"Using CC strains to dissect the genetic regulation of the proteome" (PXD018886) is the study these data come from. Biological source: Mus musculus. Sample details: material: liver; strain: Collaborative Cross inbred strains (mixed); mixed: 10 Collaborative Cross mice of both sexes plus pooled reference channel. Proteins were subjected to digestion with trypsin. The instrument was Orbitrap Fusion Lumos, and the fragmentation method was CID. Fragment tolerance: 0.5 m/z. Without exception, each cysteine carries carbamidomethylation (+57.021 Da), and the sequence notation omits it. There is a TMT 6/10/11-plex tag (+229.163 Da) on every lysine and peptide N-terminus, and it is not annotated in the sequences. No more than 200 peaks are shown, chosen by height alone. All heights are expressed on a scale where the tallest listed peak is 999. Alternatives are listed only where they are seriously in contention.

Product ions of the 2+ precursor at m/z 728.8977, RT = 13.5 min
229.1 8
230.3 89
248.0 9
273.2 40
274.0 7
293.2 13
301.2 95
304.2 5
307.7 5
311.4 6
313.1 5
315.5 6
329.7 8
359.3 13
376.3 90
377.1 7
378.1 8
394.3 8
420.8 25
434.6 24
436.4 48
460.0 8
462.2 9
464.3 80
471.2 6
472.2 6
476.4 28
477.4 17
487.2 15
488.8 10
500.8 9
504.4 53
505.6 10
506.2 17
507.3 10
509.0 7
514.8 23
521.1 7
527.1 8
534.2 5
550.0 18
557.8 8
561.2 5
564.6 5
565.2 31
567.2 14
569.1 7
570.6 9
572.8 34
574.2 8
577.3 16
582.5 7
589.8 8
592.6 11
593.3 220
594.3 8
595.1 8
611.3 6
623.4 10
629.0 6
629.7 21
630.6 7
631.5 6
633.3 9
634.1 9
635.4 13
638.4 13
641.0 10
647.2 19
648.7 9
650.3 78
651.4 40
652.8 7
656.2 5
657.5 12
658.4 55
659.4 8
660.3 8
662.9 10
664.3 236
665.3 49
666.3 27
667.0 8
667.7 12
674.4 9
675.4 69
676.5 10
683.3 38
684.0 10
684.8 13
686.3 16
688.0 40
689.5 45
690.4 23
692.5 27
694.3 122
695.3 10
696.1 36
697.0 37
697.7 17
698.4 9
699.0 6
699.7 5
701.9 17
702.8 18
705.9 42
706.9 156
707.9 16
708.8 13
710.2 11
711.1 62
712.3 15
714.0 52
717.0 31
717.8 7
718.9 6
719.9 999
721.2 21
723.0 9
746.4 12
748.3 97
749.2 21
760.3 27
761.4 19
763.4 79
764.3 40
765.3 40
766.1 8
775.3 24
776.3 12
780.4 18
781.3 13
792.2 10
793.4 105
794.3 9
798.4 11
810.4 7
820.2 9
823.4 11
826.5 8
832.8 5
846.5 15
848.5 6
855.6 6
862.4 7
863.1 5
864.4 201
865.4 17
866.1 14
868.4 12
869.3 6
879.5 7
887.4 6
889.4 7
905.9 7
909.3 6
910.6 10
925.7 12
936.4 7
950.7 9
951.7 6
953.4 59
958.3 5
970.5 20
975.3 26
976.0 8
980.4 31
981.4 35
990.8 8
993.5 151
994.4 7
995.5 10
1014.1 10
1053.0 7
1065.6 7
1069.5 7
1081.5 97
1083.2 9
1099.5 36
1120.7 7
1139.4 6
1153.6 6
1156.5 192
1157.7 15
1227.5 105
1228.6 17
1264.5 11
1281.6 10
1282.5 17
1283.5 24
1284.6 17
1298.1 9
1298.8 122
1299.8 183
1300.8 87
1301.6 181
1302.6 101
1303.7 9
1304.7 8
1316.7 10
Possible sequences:
  AYETVCQK 0.99
Modifications: only the fixed ones; Calculated mass: 1455.7797 Da; Matched intensity: 47%; Bond coverage: 7 of 7; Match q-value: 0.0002; Protein match: E3 ubiquitin-protein ligase RNF213 (Rnf213, E9Q555); Protein positions: 2899-2906; Precursor neutral mass: 1455.781 Da; Residues whose order the peaks leave open: none
Peaks accounted for: 719.9 precursor-H2O^2, 664.3 y3, 593.3 b3, 864.4 y5, 1156.5 y7, 993.5 y6, 694.3 b4, 793.4 b5, 1081.5 b7, 301.2 b1, 376.3 y1, 464.3 b2, 763.4 y4, 953.4 b6, 504.4 y2, 665.3 y3+i, 436.4 a2, 273.2 a1, 764.3 y4+i, 565.2 a3, 775.3 b5-H2O, 865.4 y5+i, 1157.7 y7+i, 776.3 b5-H2O+i, 695.3 b4+i, 794.3 b5+i, 594.3 b3+i, 994.4 y6+i